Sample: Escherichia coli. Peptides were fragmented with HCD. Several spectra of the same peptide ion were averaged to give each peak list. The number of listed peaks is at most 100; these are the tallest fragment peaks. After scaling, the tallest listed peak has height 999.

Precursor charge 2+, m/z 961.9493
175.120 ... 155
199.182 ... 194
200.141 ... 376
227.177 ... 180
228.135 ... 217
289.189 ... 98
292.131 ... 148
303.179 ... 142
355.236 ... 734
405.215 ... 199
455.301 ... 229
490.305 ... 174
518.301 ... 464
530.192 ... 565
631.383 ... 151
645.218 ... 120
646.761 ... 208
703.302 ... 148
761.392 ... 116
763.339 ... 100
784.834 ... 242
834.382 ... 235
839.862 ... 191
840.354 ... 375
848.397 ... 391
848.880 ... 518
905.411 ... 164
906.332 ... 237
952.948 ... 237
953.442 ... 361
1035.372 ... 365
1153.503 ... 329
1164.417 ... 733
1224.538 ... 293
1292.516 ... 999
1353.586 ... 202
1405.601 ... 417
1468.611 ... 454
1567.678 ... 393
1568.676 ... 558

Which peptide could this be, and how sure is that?
1. NIKVDEAGFDAAMEEQR (0.99)

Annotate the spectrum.
y(1)	175.120
y(2)	303.179
y(6)	763.339
y(7)	834.382
y(10)	1153.503
y(11)	1224.538
y(12)	1353.586
y(13)	1468.611
y(14)	1567.678
y(15)++	848.397
b(2)	228.135
b(4)	455.301
b(8)-H2O++	405.215
a(2)	200.141
parent-H2O++	952.948
parent-NH3++	953.442
y(14) iso1	1568.676

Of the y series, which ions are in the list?
y1, y2, y6, y7, y10, y11, y12, y13, y14 and y15.

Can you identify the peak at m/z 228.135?
Ion: b(2). m/z: 228.135. Corresponds to the first 2 residues (NI), charge 1+.

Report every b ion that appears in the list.
b2 and b4.